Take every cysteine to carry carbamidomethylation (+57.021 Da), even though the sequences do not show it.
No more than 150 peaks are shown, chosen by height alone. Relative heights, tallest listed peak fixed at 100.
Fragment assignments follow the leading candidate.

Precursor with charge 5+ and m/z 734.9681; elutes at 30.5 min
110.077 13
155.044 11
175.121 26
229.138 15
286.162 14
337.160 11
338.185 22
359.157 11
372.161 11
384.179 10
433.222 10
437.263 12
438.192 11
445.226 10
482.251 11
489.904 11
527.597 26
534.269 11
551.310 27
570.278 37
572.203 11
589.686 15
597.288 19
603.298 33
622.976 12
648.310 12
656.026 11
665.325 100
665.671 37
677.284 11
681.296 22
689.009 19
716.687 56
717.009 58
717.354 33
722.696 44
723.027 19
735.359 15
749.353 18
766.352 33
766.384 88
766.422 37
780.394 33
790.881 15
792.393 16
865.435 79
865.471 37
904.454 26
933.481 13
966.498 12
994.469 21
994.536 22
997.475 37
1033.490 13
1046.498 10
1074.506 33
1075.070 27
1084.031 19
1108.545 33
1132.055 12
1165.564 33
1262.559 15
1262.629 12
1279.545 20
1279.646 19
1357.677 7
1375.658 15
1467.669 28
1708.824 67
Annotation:
  175.121 y1 +R
  338.185 y2 +Y
  665.325 y5 +NNV
  766.384 y6 +T
  865.435 y7 +V
  433.222 y7^2
  1108.545 y9 +NE
  1165.564 y10 +G
  780.394 b8
  1046.498 b10 +HE
  1467.669 b14
  489.904 b14^3
  790.881 b15^2 +L
  527.597 b15^3
  1708.824 b16 +Q
  570.278 b16^3
  904.454 b17^2 +V
  603.298 b17^3
  997.475 b19^2 +GE
  689.009 b20^3 +A
  722.696 b21^3 +T
  534.269 y4-NH3
  648.310 y5-NH3
  749.353 y6-NH3
  1262.559 y11-NH3
  1375.658 y12-NH3
  1074.506 b21-H2O^2
  359.157 int GEAT
  723.027 b21^3 isotope
Proposed peptide: HGGQPGFVHEIGHNLQVGEATLLNGNEVTNNVYR
Est. probability: 90%
Other candidates: none found
Calculated mass: 3669.8037 Da; Bond coverage: 16 of 33; From protein: Peptidase M60 domain-containing protein (X801_06948, A0A1S8WRW9); Residues: 668-701; Residues whose order the peaks leave open: H1-V8, H9-E10, I11-N14, G18-E19, L22-N24, N26-E27, N30-V32

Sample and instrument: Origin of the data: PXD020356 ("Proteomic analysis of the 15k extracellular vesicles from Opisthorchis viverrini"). Origin (species): Opisthorchis viverrini. Sample details: material: extracellular vesicles pelleting at 15,000 g (microvesicles); extract: EV cargo (luminal) proteins. enzyme=trypsin. The data come from TripleTOF 6600.